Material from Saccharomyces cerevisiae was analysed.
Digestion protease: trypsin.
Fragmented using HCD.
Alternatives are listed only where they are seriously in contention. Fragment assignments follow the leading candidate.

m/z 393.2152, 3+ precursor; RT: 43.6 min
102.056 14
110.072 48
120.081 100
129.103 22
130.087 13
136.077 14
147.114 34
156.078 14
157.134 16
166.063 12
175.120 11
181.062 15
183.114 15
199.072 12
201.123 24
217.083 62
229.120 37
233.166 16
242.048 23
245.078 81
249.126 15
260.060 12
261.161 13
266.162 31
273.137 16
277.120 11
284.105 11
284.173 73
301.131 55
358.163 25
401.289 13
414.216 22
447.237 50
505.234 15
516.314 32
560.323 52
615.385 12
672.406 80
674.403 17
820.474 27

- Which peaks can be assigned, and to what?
  147.114 -> y1 +K | 284.173 -> y2 +H | 447.237 -> y3 +Y | 560.323 -> y4 +I | 820.474 -> y6 +FL | 229.120 -> b2 +LD | 358.163 -> b3 +E | 505.234 -> b4 +F | 129.103 -> y1-H2O | 130.087 -> y1-NH3 | 266.162 -> y2-H2O | 201.123 -> a2 | 217.083 -> internal DE-CO | 233.166 -> internal FL-CO | 245.078 -> internal DE | 249.126 -> internal EF-CO | 261.161 -> internal FL | 273.137 -> internal YH-CO | 277.120 -> internal EF | 301.131 -> internal YH | 414.216 -> internal IYH | 102.056 -> E immonium | 110.072 -> H immonium | 120.081 -> F immonium | 136.077 -> Y immonium

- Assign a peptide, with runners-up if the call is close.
    LDEFLIYHK: 99%

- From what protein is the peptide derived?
  Small ribosomal subunit protein mS27 (MRP13, P12686), residues 48 to 56.